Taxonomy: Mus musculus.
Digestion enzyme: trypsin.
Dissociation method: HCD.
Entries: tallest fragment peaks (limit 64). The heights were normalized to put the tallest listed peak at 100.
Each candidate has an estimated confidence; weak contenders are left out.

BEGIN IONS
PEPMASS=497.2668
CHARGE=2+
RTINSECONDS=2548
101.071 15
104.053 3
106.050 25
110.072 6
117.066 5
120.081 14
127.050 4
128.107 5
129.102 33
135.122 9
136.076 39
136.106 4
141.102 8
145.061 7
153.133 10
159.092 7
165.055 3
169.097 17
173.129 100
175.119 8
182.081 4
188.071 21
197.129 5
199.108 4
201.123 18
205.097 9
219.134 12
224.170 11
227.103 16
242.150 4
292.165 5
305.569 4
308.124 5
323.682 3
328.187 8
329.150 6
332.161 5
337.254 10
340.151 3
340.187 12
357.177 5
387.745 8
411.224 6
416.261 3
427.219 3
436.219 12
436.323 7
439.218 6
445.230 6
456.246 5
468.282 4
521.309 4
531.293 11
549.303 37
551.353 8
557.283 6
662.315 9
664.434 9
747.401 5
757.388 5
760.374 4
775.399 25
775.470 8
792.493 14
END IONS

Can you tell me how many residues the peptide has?
Residue count: 9.

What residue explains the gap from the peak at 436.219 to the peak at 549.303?
The spacing comes out at 113.084. That corresponds to leucine or isoleucine (L/I), residue mass 113.084.

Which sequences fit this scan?
SGYKIPELS
How sure: 99%

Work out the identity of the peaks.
{"136.076": "immonium Y", "549.303": "b5", "106.050": "y1", "775.399": "b7", "201.123": "y2-18", "436.219": "b4", "219.134": "y2", "340.187": "internal IPE", "531.293": "b5-18", "145.061": "b2", "445.230": "y4", "747.401": "a7", "117.066": "a2", "308.124": "b3", "757.388": "b7-18", "521.309": "a5", "468.282": "internal KIPE", "127.050": "b2-18", "427.219": "y4-18", "323.682": "b6^2"}

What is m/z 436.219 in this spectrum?
m/z 436.219: b4, the first 4 residues (SGYK), charge 1+.

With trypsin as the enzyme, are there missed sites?
1, located after K4.

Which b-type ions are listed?
b2, b3, b4, b5, b6 and b7.

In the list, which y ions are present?
y1, y2 and y4.